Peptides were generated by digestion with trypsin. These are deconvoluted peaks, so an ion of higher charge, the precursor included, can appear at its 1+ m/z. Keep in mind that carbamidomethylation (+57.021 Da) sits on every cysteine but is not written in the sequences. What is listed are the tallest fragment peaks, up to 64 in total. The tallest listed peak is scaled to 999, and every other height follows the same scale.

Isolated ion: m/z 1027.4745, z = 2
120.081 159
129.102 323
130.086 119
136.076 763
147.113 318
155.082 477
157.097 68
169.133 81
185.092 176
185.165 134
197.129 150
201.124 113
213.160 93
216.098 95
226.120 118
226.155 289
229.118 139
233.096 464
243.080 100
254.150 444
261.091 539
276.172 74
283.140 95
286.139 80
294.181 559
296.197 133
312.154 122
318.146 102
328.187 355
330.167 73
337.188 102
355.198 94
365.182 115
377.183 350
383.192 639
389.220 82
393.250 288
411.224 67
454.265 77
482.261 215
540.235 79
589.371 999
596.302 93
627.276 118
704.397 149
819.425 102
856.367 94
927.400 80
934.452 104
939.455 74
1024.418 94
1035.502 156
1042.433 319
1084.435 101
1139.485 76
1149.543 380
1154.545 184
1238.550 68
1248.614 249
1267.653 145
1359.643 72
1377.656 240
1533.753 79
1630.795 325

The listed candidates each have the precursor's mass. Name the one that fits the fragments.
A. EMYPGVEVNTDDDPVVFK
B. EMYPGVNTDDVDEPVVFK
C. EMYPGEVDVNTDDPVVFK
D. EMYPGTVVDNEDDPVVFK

A; EMYPGVEVNTDDDPVVFK. The number of matched b and y ions is 14 for A, 8 for B, 10 for C and 9 for D.

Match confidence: very high
Interpreted peaks:
y5: 589.371
imm Y: 136.076
int. PGVE: 383.192
y2: 294.181
b2: 261.091
int. PG: 155.082
a2: 233.096
int. PGV: 254.150
y10: 1149.543
int. VEV: 328.187
y15: 1630.795
y1-18: 129.102
y1: 147.113
y3: 393.250
y11: 1248.614
y12: 1377.656
int. PGVEV: 482.261
imm F: 120.081
y9: 1035.502
int. PV: 197.129
y6: 704.397
int. VE: 229.118
int. PVV: 296.197
int. DPV: 312.154
y1-17: 130.086
int. VE-28: 201.124
y8: 934.452
int. YPG: 318.146
y7: 819.425
b2-18: 243.080
int. NT: 216.098
int. PGVEVN: 596.302
int. PV-28: 169.133
int. GVE: 286.139
y14: 1533.753
y2-18: 276.172
y12-18: 1359.643
int. GV: 157.097
int. DPVV: 411.224